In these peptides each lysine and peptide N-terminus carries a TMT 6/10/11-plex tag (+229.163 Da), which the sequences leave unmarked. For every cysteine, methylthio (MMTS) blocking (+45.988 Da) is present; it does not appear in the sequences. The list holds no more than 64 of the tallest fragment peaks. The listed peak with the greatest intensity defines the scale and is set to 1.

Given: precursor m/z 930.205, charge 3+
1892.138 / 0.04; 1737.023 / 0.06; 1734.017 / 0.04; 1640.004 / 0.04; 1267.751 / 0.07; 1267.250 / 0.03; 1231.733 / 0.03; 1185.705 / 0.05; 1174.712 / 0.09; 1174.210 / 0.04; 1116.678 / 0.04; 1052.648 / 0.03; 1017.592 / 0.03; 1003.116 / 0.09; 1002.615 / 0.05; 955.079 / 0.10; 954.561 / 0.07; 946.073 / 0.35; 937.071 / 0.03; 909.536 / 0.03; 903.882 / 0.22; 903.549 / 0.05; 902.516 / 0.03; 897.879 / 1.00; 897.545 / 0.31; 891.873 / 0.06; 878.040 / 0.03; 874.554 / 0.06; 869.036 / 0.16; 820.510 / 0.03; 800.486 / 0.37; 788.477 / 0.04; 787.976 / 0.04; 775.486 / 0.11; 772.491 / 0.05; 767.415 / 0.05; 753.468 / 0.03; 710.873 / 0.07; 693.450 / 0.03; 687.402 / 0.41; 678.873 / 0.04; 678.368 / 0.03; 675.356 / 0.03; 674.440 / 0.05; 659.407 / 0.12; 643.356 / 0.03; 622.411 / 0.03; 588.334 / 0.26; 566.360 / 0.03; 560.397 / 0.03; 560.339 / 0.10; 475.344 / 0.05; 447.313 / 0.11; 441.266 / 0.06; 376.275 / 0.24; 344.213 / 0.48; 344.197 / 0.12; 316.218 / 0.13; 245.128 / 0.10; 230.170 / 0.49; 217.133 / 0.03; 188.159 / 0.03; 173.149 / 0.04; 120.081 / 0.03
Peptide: NPFVLPGPPKS[Phospho]LEVTNIAK, 99%
Molecular formula: C118[13C]12H214N26[15N]3O35P | Matched intensity: 67% | Cleavages seen: 15 of 18 | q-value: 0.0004 | Measured neutral mass: 2787.593 Da | Order not shown by the fragments: P8-K10, L12-E13
Peak labels:
ion	m/z
intact tag	230.170
b1	344.213
b4	687.402
b5	800.486
y14-H3PO4++	946.073
b6	897.545
b3	588.334
y1	376.275
y12-H3PO4++	869.036
a1	316.218
int. PFV	344.197
a4	659.407
y2	447.313
y5	775.486
int. PF	245.128
a3	560.339
y18-H3PO4++ M+1	1174.712
y15-H3PO4++ M+1	1003.116
b7	954.561
y6	874.554
b2	441.266
y9-H3PO4	1185.705
a5	772.491
y4	674.440
y15-H3PO4++	1002.615
y18-H3PO4++	1174.210
y8	1116.678
b11-H3PO4++ M+1	788.477
y11-H3PO4	1640.004
b11-H3PO4++	787.976
y3	560.397
immonium F	120.081
y11-H3PO4++	820.510
int. PF-CO	217.133
b10++	753.468

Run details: Organism(s): Mus musculus. Sample details: strain: C57BL/6J; material: quadriceps muscle; extract: TiO2 phosphopeptide enrichment (acetyl-lysine flow-through); sex: female; mixed groups: young, aged, aged + Corylin, pooled reference. Proteolytic enzyme: trypsin. The measurements were made on Orbitrap Fusion Lumos.